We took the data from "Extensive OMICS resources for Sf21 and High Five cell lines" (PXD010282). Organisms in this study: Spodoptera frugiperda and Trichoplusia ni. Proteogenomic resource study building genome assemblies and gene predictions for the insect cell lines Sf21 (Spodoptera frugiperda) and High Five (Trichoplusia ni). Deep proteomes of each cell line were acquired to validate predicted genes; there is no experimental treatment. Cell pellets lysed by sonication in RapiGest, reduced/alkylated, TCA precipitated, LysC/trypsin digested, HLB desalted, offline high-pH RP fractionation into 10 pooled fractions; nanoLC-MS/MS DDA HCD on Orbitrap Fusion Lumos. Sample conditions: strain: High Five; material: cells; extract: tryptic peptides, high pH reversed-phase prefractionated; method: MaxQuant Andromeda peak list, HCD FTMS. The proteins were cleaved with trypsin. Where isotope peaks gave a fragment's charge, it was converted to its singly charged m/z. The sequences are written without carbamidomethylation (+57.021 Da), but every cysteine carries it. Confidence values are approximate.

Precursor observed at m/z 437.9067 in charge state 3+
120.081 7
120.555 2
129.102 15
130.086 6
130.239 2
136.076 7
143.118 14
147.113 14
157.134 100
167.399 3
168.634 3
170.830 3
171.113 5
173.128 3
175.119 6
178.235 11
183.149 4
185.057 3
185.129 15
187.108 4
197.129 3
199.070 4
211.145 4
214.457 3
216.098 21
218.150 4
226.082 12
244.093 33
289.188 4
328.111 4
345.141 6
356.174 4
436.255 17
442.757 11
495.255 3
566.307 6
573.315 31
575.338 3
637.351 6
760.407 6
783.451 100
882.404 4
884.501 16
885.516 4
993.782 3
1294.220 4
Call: AINETPLHFAAK
ID confidence: 0.99
Molecular formula: C60H94N16O17
Intensity explained: 80%
Backbone bonds with an ion: 8 of 11
Measured neutral mass: 1310.698 Da
Order not shown by the fragments: A1-I2, N3-E4, P6-L7
Interpreted peaks:
120.081 7 immonium F
120.555 2 ?
129.102 15 y1-H2O
130.086 6 y1-NH3
130.239 2 ?
136.076 7 ?
143.118 14 ?
147.113 14 y1
157.134 100 a2
167.399 3 ?
168.634 3 ?
170.830 3 ?
171.113 5 ?
173.128 3 ?
175.119 6 ?
178.235 11 ?
183.149 4 int(PL-CO)
185.057 3 ?
185.129 15 b2
187.108 4 ?
197.129 3 ?
199.070 4 ?
211.145 4 int(PL)
214.457 3 ?
216.098 21 int(NE-CO)
218.150 4 y2
226.082 12 int(NE-H2O)
244.093 33 int(NE)
289.188 4 y3
328.111 4 ?
345.141 6 int(NET)
356.174 4 int(HFA)
436.255 17 y4
442.757 11 y8++
495.255 3 ?
566.307 6 int(PLHFA)
573.315 31 y5
575.338 3 ?
637.351 6 int(PLHFAA)
760.407 6 ?
783.451 100 y7
882.404 4 ?
884.501 16 y8
885.516 4 ?
993.782 3 ?
1294.220 4 ?